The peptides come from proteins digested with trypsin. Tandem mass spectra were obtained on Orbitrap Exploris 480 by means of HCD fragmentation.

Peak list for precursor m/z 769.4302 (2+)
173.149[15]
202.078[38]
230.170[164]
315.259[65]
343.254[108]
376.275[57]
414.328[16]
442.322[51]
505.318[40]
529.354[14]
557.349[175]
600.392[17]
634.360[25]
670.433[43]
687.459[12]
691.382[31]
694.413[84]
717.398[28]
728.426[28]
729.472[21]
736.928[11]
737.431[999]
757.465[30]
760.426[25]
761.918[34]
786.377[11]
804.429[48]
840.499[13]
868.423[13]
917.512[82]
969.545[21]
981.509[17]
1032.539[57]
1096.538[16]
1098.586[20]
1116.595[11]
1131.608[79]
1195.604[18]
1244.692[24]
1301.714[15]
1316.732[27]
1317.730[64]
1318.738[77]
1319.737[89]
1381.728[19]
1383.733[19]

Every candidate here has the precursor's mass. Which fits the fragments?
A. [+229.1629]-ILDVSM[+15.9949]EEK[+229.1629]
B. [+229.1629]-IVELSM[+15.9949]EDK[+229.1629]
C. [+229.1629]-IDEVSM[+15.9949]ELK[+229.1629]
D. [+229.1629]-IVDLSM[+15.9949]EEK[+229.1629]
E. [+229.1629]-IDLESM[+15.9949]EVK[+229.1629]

[+229.1629]-IVDLSM[+15.9949]EEK[+229.1629], candidate D. b and y ions matched to peaks: 8 for A, 5 for B, 3 for C, 12 for D and 3 for E.

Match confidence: very high
Peak annotations:
m/z 376.275: y1
m/z 505.318: y2
m/z 634.360: y3
m/z 868.423: y5
m/z 981.509: y6
m/z 1096.538: y7
m/z 1195.604: y8
m/z 343.254: b1
m/z 442.322: b2
m/z 557.349: b3
m/z 670.433: b4
m/z 757.465: b5
m/z 717.398: y4-CH4SO
m/z 804.429: y5-CH4SO
m/z 917.512: y6-CH4SO
m/z 1032.539: y7-CH4SO
m/z 1131.608: y8-CH4SO
m/z 840.499: b6-CH4SO
m/z 969.545: b7-CH4SO
m/z 1098.586: b8-CH4SO
m/z 315.259: a1
m/z 414.328: a2
m/z 529.354: a3
m/z 729.472: a5
m/z 737.431: prec-CH4SO^2
m/z 760.426: prec-H2O^2
m/z 230.170: whole tag